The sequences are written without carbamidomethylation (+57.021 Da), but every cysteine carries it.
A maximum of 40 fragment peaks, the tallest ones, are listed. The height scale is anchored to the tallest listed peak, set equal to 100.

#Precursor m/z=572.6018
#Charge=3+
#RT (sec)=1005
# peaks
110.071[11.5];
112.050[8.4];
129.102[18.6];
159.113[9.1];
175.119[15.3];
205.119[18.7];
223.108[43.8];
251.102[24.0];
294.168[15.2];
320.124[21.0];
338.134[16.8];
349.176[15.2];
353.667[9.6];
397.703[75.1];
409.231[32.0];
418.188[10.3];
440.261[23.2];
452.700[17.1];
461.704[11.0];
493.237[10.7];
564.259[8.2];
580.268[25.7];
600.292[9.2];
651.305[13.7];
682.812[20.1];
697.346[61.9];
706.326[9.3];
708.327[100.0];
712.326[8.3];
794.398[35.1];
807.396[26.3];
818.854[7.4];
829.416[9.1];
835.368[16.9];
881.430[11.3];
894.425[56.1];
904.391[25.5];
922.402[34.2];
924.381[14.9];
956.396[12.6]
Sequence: RHPEGEESPPCPAPR
How sure: high
Calculated monoisotopic mass: 1714.7846 Da; Explained intensity: 45%; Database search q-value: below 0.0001; Residues whose order the peaks leave open: R1-H2, P3-E6, P12-P14
Assignments: 110.071 [imm H]; 175.119 [y1]; 294.168 [b2]; 349.176 [y6^2]; 353.667 [b6^2]; 397.703 [y7^2]; 418.188 [b7^2]; 440.261 [y4]; 452.700 [b8-H2O^2]; 461.704 [b8^2]; 600.292 [y5]; 697.346 [y6]; 706.326 [b6]; 794.398 [y7]; 835.368 [b7]; 881.430 [y8]; 904.391 [b8-H2O]; 922.402 [b8]

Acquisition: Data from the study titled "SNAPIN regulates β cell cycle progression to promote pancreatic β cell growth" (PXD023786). Material from Mus musculus was analysed. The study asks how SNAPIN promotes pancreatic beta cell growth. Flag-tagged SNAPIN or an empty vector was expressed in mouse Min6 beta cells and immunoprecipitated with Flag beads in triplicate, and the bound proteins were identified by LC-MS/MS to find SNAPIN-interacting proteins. Sample conditions: strain: Min6; material: pancreatic beta cell line cells; treatment: anti-Flag pull-down; extract: Flag immunoprecipitation eluate. Protein cleavage by trypsin. The mass spectrometer used was Orbitrap Fusion Lumos, with HCD as the fragmentation method.